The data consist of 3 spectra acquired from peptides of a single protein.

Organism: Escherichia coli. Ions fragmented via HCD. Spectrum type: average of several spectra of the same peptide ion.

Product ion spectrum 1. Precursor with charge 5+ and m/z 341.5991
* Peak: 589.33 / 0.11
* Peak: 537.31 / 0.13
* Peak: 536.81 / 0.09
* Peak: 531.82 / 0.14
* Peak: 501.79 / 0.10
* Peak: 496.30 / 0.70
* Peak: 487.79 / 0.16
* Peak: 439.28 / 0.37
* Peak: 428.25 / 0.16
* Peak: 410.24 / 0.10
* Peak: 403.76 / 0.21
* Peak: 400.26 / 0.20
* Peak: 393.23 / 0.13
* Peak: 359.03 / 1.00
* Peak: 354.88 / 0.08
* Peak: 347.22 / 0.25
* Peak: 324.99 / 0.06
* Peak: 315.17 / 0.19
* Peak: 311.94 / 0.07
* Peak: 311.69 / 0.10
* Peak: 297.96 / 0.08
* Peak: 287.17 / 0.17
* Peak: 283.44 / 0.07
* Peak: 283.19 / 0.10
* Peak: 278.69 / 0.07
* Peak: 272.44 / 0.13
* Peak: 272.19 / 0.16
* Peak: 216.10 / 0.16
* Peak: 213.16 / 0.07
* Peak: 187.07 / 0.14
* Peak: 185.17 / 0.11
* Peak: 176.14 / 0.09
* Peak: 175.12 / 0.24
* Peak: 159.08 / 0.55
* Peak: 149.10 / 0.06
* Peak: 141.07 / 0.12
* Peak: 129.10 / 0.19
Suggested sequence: VLTGGVDANALHRPKR
Match confidence: 99%
Other possibilities: none found
Peak identities:
* Peak: 589.33 / 0.11 <y10++>
* Peak: 537.31 / 0.13 <n/a>
* Peak: 536.81 / 0.09 <n/a>
* Peak: 531.82 / 0.14 <y9++>
* Peak: 501.79 / 0.10 <n/a>
* Peak: 496.30 / 0.70 <y8++>
* Peak: 487.79 / 0.16 <y8-NH3++>
* Peak: 439.28 / 0.37 <y7++>
* Peak: 428.25 / 0.16 <b5+>
* Peak: 410.24 / 0.10 <b5-H2O+>
* Peak: 403.76 / 0.21 <y6++>
* Peak: 400.26 / 0.20 <a5+>
* Peak: 393.23 / 0.13 <y10+++>
* Peak: 359.03 / 1.00 <n/a>
* Peak: 354.88 / 0.08 <y9+++>
* Peak: 347.22 / 0.25 <y5++>
* Peak: 324.99 / 0.06 <n/a>
* Peak: 315.17 / 0.19 <int(TGGV)>
* Peak: 311.94 / 0.07 <n/a>
* Peak: 311.69 / 0.10 <n/a>
* Peak: 297.96 / 0.08 <n/a>
* Peak: 287.17 / 0.17 <n/a>
* Peak: 283.44 / 0.07 <n/a>
* Peak: 283.19 / 0.10 <n/a>
* Peak: 278.69 / 0.07 <y4++>
* Peak: 272.44 / 0.13 <n/a>
* Peak: 272.19 / 0.16 <n/a>
* Peak: 216.10 / 0.16 <int(TGG)>
* Peak: 213.16 / 0.07 <b2+>
* Peak: 187.07 / 0.14 <int(DA)>
* Peak: 185.17 / 0.11 <a2+>
* Peak: 176.14 / 0.09 <n/a>
* Peak: 175.12 / 0.24 <y1+>
* Peak: 159.08 / 0.55 <int(TG)>
* Peak: 149.10 / 0.06 <n/a>
* Peak: 141.07 / 0.12 <int(TG-H2O)>
* Peak: 129.10 / 0.19 <n/a>

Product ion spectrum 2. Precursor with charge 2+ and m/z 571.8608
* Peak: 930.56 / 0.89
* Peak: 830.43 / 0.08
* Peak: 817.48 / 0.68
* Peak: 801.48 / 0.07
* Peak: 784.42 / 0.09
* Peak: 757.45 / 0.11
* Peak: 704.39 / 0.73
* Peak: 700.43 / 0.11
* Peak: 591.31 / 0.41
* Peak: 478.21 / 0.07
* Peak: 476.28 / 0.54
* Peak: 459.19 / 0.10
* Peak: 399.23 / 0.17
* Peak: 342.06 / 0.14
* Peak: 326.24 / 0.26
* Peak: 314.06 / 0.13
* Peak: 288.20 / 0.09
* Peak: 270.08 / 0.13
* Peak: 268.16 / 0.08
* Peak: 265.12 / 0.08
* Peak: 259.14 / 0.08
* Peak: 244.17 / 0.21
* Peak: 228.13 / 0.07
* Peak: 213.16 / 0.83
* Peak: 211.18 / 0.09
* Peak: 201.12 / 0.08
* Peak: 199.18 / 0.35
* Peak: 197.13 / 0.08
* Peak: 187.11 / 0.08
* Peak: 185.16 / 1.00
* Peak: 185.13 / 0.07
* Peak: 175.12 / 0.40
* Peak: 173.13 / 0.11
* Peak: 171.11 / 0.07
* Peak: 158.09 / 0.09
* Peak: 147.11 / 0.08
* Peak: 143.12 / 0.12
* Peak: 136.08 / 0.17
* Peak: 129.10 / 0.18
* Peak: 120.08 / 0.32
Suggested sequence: VIILLDSITR
Match confidence: 99%
Other possibilities: none found
Peak identities:
* Peak: 930.56 / 0.89 <y8+>
* Peak: 830.43 / 0.08 <n/a>
* Peak: 817.48 / 0.68 <y7+>
* Peak: 801.48 / 0.07 <n/a>
* Peak: 784.42 / 0.09 <n/a>
* Peak: 757.45 / 0.11 <n/a>
* Peak: 704.39 / 0.73 <y6+>
* Peak: 700.43 / 0.11 <n/a>
* Peak: 591.31 / 0.41 <y5+>
* Peak: 478.21 / 0.07 <n/a>
* Peak: 476.28 / 0.54 <y4+>
* Peak: 459.19 / 0.10 <n/a>
* Peak: 399.23 / 0.17 <n/a>
* Peak: 342.06 / 0.14 <n/a>
* Peak: 326.24 / 0.26 <b3+>
* Peak: 314.06 / 0.13 <n/a>
* Peak: 288.20 / 0.09 <n/a>
* Peak: 270.08 / 0.13 <n/a>
* Peak: 268.16 / 0.08 <n/a>
* Peak: 265.12 / 0.08 <n/a>
* Peak: 259.14 / 0.08 <y2-NH3+>
* Peak: 244.17 / 0.21 <n/a>
* Peak: 228.13 / 0.07 <n/a>
* Peak: 213.16 / 0.83 <b2+>
* Peak: 211.18 / 0.09 <n/a>
* Peak: 201.12 / 0.08 <int(SI)>
* Peak: 199.18 / 0.35 <n/a>
* Peak: 197.13 / 0.08 <n/a>
* Peak: 187.11 / 0.08 <n/a>
* Peak: 185.16 / 1.00 <a2+>
* Peak: 185.13 / 0.07 <n/a>
* Peak: 175.12 / 0.40 <y1+>
* Peak: 173.13 / 0.11 <int(SI-CO)>
* Peak: 171.11 / 0.07 <n/a>
* Peak: 158.09 / 0.09 <y1-NH3+>
* Peak: 147.11 / 0.08 <n/a>
* Peak: 143.12 / 0.12 <n/a>
* Peak: 136.08 / 0.17 <n/a>
* Peak: 129.10 / 0.18 <n/a>
* Peak: 120.08 / 0.32 <n/a>

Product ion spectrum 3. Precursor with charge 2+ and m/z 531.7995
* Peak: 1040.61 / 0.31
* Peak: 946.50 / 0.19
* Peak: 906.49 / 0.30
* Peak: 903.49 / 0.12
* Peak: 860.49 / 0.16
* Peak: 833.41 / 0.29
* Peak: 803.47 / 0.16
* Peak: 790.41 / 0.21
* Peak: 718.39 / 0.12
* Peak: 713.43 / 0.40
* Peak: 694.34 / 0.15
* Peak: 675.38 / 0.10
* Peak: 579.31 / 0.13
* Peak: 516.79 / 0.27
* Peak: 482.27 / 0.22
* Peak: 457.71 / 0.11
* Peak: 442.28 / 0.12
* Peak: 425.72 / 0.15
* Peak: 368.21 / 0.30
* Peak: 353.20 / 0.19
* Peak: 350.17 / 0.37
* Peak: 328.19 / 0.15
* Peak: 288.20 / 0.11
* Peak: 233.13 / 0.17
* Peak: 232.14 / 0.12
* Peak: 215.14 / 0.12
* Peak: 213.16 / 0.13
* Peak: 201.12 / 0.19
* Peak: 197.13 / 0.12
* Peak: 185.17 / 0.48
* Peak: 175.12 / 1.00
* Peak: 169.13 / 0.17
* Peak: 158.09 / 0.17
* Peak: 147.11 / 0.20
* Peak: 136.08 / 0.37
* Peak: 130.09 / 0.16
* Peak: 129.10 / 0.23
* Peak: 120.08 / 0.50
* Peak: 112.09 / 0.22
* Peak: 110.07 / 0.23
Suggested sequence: VLDLASPIGR and a sodium ion in place of a proton (+21.982 Da), position not fixed by the fragments
Match confidence: 99%
Other possibilities: none found
Peak identities:
* Peak: 1040.61 / 0.31 <n/a>
* Peak: 946.50 / 0.19 <y9-NH3+>
* Peak: 906.49 / 0.30 <n/a>
* Peak: 903.49 / 0.12 <n/a>
* Peak: 860.49 / 0.16 <n/a>
* Peak: 833.41 / 0.29 <y8-NH3+>
* Peak: 803.47 / 0.16 <n/a>
* Peak: 790.41 / 0.21 <n/a>
* Peak: 718.39 / 0.12 <n/a>
* Peak: 713.43 / 0.40 <y7+>
* Peak: 694.34 / 0.15 <n/a>
* Peak: 675.38 / 0.10 <n/a>
* Peak: 579.31 / 0.13 <n/a>
* Peak: 516.79 / 0.27 <n/a>
* Peak: 482.27 / 0.22 <y9++>
* Peak: 457.71 / 0.11 <n/a>
* Peak: 442.28 / 0.12 <y4+>
* Peak: 425.72 / 0.15 <y8++>
* Peak: 368.21 / 0.30 <n/a>
* Peak: 353.20 / 0.19 <n/a>
* Peak: 350.17 / 0.37 <b3+>
* Peak: 328.19 / 0.15 <n/a>
* Peak: 288.20 / 0.11 <n/a>
* Peak: 233.13 / 0.17 <n/a>
* Peak: 232.14 / 0.12 <y2+>
* Peak: 215.14 / 0.12 <n/a>
* Peak: 213.16 / 0.13 <b2+>
* Peak: 201.12 / 0.19 <n/a>
* Peak: 197.13 / 0.12 <n/a>
* Peak: 185.17 / 0.48 <a2+>
* Peak: 175.12 / 1.00 <y1+>
* Peak: 169.13 / 0.17 <n/a>
* Peak: 158.09 / 0.17 <y1-NH3+>
* Peak: 147.11 / 0.20 <n/a>
* Peak: 136.08 / 0.37 <n/a>
* Peak: 130.09 / 0.16 <n/a>
* Peak: 129.10 / 0.23 <n/a>
* Peak: 120.08 / 0.50 <n/a>
* Peak: 112.09 / 0.22 <imm. R-NH3>
* Peak: 110.07 / 0.23 <n/a>

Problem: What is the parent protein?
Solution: Transcription termination factor Rho (rho, P0AG30).

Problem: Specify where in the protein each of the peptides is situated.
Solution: VLDLASPIGR (161-170), VIILLDSITR (260-269), VLTGGVDANALHRPKR (284-299).

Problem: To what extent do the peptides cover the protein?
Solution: Together they cover 36 out of 419 residues (9%).